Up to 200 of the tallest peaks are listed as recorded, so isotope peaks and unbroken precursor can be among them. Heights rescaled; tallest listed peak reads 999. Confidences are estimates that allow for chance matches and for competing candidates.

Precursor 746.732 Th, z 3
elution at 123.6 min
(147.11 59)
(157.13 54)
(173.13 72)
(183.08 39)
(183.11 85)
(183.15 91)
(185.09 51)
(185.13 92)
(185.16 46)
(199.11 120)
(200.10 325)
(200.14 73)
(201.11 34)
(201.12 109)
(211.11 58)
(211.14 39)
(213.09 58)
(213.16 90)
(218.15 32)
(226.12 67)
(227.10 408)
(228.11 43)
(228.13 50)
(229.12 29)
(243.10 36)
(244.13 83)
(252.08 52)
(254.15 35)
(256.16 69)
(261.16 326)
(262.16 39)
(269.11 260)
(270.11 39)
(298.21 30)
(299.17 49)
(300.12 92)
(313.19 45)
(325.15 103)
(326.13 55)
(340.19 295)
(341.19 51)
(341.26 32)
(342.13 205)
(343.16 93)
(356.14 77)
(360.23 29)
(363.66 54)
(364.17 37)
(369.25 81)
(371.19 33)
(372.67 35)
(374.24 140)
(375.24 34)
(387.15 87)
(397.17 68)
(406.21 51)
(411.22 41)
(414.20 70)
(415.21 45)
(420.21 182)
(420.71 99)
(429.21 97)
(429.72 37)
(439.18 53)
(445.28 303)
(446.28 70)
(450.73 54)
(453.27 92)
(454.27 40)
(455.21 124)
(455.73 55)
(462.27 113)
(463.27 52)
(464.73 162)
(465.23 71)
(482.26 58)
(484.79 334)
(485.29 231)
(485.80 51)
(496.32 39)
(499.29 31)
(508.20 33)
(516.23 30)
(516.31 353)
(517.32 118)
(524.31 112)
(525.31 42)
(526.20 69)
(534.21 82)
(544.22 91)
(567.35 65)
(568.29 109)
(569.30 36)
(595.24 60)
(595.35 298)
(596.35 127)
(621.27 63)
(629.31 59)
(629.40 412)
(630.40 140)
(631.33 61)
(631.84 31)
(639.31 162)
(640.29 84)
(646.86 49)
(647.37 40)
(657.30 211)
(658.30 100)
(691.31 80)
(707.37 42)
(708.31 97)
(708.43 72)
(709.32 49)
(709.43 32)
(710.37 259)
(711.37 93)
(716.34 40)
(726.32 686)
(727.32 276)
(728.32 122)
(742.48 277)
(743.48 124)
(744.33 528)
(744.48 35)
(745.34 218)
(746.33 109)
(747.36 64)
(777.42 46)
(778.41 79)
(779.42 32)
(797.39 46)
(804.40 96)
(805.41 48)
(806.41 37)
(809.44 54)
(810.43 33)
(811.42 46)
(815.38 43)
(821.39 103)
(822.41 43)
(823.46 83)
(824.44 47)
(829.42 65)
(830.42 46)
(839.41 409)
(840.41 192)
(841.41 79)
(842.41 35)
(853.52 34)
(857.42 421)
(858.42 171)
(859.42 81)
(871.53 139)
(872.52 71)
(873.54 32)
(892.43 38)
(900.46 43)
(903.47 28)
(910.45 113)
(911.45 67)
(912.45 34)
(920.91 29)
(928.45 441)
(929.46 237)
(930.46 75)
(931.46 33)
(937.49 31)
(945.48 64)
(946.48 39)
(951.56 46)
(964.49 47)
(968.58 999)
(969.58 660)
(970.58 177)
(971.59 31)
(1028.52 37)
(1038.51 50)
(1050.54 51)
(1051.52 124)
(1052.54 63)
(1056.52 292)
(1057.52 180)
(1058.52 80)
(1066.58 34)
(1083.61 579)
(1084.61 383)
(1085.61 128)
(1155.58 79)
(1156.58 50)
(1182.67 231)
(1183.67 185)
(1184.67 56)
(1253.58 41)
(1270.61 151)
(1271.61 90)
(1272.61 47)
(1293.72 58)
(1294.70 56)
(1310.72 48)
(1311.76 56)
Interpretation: MHSTSLSLAQVDPEILAAINK (confidence 0.99)
Chemical formula: C97H164N26O32S | Explained intensity: 78% | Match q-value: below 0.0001 | Residues whose order the peaks leave open: M1-H2, T4-S5
Fragment annotation: 147.11 = y1, 157.13 = LA-CO internal, 173.13 = SL-CO internal, 183.11 = SL-H2O internal, 185.09 = DP-CO internal, 185.13 = LA internal, 199.11 = PE-CO internal, 200.10 = AQ internal, 200.14 = QV-CO internal, 201.11 = AQ internal isotope, 201.12 = SL internal, 213.09 = DP internal, 227.10 = PE internal, 228.11 = PE internal isotope, 228.13 = QV internal, 244.13 = y2-NH3, 256.16 = LAA internal, 261.16 = y2, 262.16 = y2 isotope, 269.11 = b2, 270.11 = b2 isotope, 298.21 = ILA internal, 299.17 = AQV internal, 313.19 = LAQ internal, 340.19 = PEI internal, 341.19 = PEI internal isotope, 342.13 = DPE internal, 356.14 = b3, 363.66 = b7-H2O++, 364.17 = b7-H2O++ isotope, 369.25 = ILAA internal, 372.67 = b7++, 374.24 = y3, 375.24 = y3 isotope, 414.20 = AQVD internal, 420.21 = b8-H2O++, 420.71 = b8-H2O++ isotope, 429.21 = b8++, 429.72 = b8++ isotope, 439.18 = b4-H2O, 445.28 = y4, 446.28 = y4 isotope, 453.27 = PEIL internal, 454.27 = PEIL internal isotope, 455.21 = DPEI internal, 455.73 = b9-H2O++, 464.73 = b9++, 465.23 = b9++ isotope, 484.79 = y9++, 485.29 = y9++ isotope, 485.80 = y9++ 2nd isotope, 499.29 = y5-NH3, 516.23 = a5, 516.31 = y5, 517.32 = y5 isotope, 524.31 = PEILA internal, 525.31 = PEILA internal isotope, 544.22 = b5, 595.35 = PEILAA internal, 596.35 = PEILAA internal isotope, 629.31 = a6, 629.40 = y6, 630.40 = y6 isotope, 646.86 = y12-H2O++, 647.37 = y12-H2O++ isotope, 657.30 = b6, 658.30 = b6 isotope, 716.34 = a7, 726.32 = b7-H2O, 727.32 = b7-H2O isotope, 728.32 = b7-H2O 2nd isotope, 742.48 = y7, 743.48 = y7 isotope, 744.33 = b7, 744.48 = y7 2nd isotope, 745.34 = b7 isotope, 746.33 = b7 2nd isotope, 829.42 = a8, 830.42 = a8 isotope, 839.41 = b8-H2O, 840.41 = b8-H2O isotope, 841.41 = b8-H2O 2nd isotope, 842.41 = b8-H2O 3rd isotope, 857.42 = b8, 858.42 = b8 isotope, 859.42 = b8 2nd isotope, 871.53 = y8, 872.52 = y8 isotope, 900.46 = a9, 910.45 = b9-H2O, 911.45 = b9-H2O isotope, 912.45 = b9-H2O 2nd isotope, 928.45 = b9, 929.46 = b9 isotope, 930.46 = b9 2nd isotope, 931.46 = b9 3rd isotope, 951.56 = y9-NH3, 968.58 = y9, 969.58 = y9 isotope, 970.58 = y9 2nd isotope, 971.59 = y9 3rd isotope, 1028.52 = a10, 1038.51 = b10-H2O, 1056.52 = b10, 1057.52 = b10 isotope, 1058.52 = b10 2nd isotope, 1066.58 = y10-NH3, 1083.61 = y10, 1084.61 = y10 isotope, 1085.61 = y10 2nd isotope, 1155.58 = b11, 1156.58 = b11 isotope, 1182.67 = y11, 1183.67 = y11 isotope, 1184.67 = y11 2nd isotope, 1253.58 = b12-NH3, 1270.61 = b12, 1271.61 = b12 isotope, 1272.61 = b12 2nd isotope

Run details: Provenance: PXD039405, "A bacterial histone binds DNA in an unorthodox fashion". The sample: organism: Bdellovibrio bacteriovorus; material: cells; extract: whole cell extract; method: Q Exactive, HCD, 120 min gradient. Protease: trypsin. The spectra were recorded with HCD fragmentation.